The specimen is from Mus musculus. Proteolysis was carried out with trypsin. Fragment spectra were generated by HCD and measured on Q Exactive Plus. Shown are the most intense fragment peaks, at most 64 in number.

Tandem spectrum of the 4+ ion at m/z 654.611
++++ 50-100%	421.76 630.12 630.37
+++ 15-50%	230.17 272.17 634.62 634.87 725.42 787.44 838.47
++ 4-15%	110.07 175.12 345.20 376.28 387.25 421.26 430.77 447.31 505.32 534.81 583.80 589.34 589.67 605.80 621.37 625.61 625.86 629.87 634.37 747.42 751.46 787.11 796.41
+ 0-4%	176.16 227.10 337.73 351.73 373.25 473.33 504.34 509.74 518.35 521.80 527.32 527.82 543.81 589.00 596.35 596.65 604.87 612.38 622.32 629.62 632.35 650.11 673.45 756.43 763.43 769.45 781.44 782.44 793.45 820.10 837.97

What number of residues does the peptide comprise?
A total of 14 residues.

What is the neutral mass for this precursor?
That works out to 2614.415 Da: (m/z − 1.00728) × 4.

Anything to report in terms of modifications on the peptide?
Yes. Present: a TMT 6/10/11-plex tag on the N-terminus, a TMT 6/10/11-plex tag on K2, phosphorylation on S4, a TMT 6/10/11-plex tag on K9 and a TMT 6/10/11-plex tag on K14.

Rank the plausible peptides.
(tmt)-DK(tmt)AS(ph)PEPEK(tmt)DFVEK(tmt) (almost certain)

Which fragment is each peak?
227.10 (int PE), 230.17 (cleaved tag), 345.20 (b1), 351.73 (b2^2+), 376.28 (y1), 387.25 (b3^2+), 421.76 (b4-H3PO4^2+), 505.32 (y2), 534.81 (b6-H3PO4^2+), 583.80 (b6^2+), 612.38 (y6^2+), 630.12 (p-H3PO4^4+), 630.37 (p-H3PO4^4+ iso1), 650.11 (p-H2O^4+), 725.42 (y8^2+), 751.46 (y4), 781.44 (y9-NH3^2+), 838.47 (y10^2+)

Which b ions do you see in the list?
b1, b2, b3 and b6.

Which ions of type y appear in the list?
y1, y2, y4, y6, y8 and y10.

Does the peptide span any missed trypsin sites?
Yes, 2: after K2 and K9.